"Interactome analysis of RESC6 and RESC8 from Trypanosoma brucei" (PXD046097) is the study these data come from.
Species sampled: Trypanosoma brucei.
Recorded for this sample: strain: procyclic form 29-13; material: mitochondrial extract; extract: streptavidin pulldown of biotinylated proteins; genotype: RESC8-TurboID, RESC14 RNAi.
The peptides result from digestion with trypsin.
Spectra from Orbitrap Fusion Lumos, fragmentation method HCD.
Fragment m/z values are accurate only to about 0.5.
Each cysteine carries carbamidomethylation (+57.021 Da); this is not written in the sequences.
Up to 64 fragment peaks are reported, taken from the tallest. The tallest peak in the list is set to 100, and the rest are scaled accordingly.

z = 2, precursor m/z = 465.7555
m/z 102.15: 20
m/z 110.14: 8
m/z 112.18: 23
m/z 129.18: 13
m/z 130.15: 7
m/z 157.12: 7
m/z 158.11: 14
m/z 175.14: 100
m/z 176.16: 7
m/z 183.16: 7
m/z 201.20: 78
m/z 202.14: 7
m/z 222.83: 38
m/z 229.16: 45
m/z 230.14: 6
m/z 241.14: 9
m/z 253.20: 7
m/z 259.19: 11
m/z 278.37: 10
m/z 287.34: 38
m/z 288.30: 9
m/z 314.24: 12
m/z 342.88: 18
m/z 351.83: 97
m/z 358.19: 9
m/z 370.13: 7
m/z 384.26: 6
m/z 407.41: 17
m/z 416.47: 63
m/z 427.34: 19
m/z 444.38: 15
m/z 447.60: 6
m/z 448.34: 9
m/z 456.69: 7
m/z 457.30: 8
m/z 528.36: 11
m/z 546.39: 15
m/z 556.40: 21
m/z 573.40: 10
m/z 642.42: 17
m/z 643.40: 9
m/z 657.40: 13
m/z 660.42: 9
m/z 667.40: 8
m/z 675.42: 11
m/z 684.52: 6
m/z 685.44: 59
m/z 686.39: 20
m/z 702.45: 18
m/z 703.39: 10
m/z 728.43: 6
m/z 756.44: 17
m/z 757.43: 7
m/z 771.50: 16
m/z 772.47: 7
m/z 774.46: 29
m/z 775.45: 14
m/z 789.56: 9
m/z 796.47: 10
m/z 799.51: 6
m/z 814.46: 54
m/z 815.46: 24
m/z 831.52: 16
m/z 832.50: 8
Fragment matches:
m/z 175.14: y1 +R
m/z 444.38: y3 +LR
m/z 573.40: y4 +E
m/z 287.34: y4++
m/z 702.45: y5 +E
m/z 351.83: y5++
m/z 831.52: y6 +E
m/z 416.47: y6++
m/z 229.16: b2 +VE
m/z 358.19: b3 +E
m/z 756.44: b6 +ELR
m/z 157.12: y1-H2O
m/z 158.11: y1-NH3
m/z 314.24: y2-NH3
m/z 427.34: y3-NH3
m/z 556.40: y4-NH3
m/z 684.52: y5-H2O
m/z 685.44: y5-NH3
m/z 814.46: y6-NH3
m/z 201.20: a2
m/z 728.43: a6
m/z 686.39: y5-NH3 M+1
m/z 703.39: y5 M+1
m/z 757.43: b6 M+1
m/z 815.46: y6-NH3 M+1
m/z 832.50: y6 M+1
Top candidate: VEEELRR (confidence 70%)